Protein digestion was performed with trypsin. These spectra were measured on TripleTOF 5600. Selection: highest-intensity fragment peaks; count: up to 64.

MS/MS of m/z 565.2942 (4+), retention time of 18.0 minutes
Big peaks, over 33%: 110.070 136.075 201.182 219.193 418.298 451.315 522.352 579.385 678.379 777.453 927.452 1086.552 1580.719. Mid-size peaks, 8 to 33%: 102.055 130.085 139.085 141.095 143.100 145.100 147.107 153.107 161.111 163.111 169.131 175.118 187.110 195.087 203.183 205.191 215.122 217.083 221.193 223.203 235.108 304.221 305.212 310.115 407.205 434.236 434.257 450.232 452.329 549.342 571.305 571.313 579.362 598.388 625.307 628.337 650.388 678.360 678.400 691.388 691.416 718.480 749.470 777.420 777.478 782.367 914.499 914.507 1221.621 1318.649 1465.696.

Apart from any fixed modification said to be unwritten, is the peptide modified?
The answer is yes: an iTRAQ 8-plex tag on the N-terminus and an iTRAQ 8-plex tag on K15.

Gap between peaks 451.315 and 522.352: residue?
Between the peaks lies a gap of 71.037, matching alanine (A), for which the residue mass is 71.037.

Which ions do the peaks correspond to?
451.315 is y1 +K(itraq8) | 522.352 is y2 +A | 579.385 is y3 +G | 418.298 is b1 +(itraq8)-L | 549.342 is b2 +M | 678.379 is b3 +E | 777.453 is b4 +V | 914.507 is b5 +H | 1086.552 is b7 +GD | 625.307 is b8(2+) +Y | 1465.696 is b10 +SE | 1580.719 is b11 +D | 1318.649 is b9-18 | 650.388 is a3 | 195.087 is internal HG | 217.083 is internal SE | 310.115 is internal HGD | 102.055 is imm. E | 110.070 is imm. H | 136.075 is imm. Y | 305.212 is cleaved tag

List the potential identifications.
(itraq8)-LMEVHGDYSEDVGAK(itraq8)
Assignment confidence: 0.99